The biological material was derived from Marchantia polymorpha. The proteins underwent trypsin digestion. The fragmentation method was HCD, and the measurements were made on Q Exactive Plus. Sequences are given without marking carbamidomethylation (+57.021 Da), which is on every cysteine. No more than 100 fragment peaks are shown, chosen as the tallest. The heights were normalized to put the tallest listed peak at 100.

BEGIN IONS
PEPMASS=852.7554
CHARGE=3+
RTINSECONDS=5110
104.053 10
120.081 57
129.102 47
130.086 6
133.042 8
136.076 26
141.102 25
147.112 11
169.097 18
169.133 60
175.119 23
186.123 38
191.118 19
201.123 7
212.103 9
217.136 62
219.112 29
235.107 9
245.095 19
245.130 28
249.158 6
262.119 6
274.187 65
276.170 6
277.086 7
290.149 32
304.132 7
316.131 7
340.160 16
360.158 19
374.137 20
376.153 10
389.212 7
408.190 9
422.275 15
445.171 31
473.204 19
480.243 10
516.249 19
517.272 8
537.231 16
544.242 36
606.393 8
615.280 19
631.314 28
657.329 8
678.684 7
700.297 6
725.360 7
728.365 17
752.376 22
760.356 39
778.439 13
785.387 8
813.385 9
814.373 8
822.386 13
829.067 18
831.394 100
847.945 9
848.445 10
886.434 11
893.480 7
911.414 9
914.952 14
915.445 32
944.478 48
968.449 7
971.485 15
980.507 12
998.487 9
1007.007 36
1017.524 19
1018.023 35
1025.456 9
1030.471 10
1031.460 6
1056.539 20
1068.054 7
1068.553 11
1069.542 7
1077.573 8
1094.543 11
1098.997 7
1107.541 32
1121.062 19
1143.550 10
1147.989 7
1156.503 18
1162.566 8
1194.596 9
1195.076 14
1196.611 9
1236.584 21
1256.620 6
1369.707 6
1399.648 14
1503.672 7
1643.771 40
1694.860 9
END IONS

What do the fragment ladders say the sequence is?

The precursor ion at m/z 852.7554 carries charge 3+, so its neutral mass is 2555.244 Da.

Starting from water plus a proton (19.018), the y series reads from the C-terminus:
y1 175.119: +156.101 = R
y2 274.187: +99.068 = V
y3 389.212: +115.025 = D
y4 517.272: +128.060 = Q
y5 631.314: +114.042 = N
y6 760.356: +129.042 = E
y7 831.394: +71.038 = A
y8 944.478: +113.084 = L/I
y9 1107.541: +163.063 = Y
y10 1236.584: +129.043 = E
y11 1399.648: +163.064 = Y
y13 1643.771: +244.123 = a gap, perhaps F + P, or L/I + M
The last y ion falls 912.48 short of MH+, which corresponds to an unread stretch

Series: b; read from: N-terminus; start: a proton (1.007):
b2 169.097: +168.090 = a gap, perhaps A + P
b3 316.131: +147.034 = M(+15.99)
b4 445.171: +129.040 = E
b5 544.242: +99.071 = V
b6 615.280: +71.038 = A
b7 728.365: +113.085 = L/I
b8 785.387: +57.022 = G

Given the precursor mass, the b ion at 785.387 and the y ion at 1643.771 break bonds that are 128.10 apart: K

These steps get as far as [gap 168.090]M[Oxidation]EVALGK[gap 244.123]YEYLAENQDVR, leaving the gaps open. Any L could be I.

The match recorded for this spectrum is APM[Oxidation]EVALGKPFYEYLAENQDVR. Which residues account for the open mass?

168.090: AP, 168.090 by calculation
244.123: PF, 244.121 by calculation
Its calculated mass is 2555.237 Da, and the precursor gives 2555.244.

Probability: 99%
Peak assignments: y1 (175.119); y2 (274.187); y3 (389.212); y4 (517.272); y5 (631.314); y6 (760.356); y7 (831.394); y8 (944.478); y9 (1107.541); y10 (1236.584); y11 (1399.648); y13 (1643.771); y13^2 (822.386); y14^2 (886.434); y15^2 (914.952); y16^2 (971.485); y17^2 (1007.007); y18^2 (1056.539); y19^2 (1121.062); y21^3 (829.067); b2 (169.097); b3 (316.131); b4 (445.171); b5 (544.242); b6 (615.280); b7 (728.365); b8 (785.387); b13^2 (725.360); y7-H2O (813.385); y7-NH3 (814.373); y17-NH3^2 (998.487); b5-CH4SO (480.243); a2 (141.102); a5 (516.249); internal GK (186.123); internal PM[Oxidation] (245.095); internal PF (245.130); internal M[Oxidation]E (277.086); internal PM[Oxidation]E (374.137); internal M[Oxidation]EV (376.153); internal PFY (408.190); internal PM[Oxidation]EV (473.204); internal PFYE (537.231); internal PM[Oxidation]EVAL (657.329); internal PFYEY (700.297); immonium M (104.053); immonium F (120.081); immonium Y (136.076)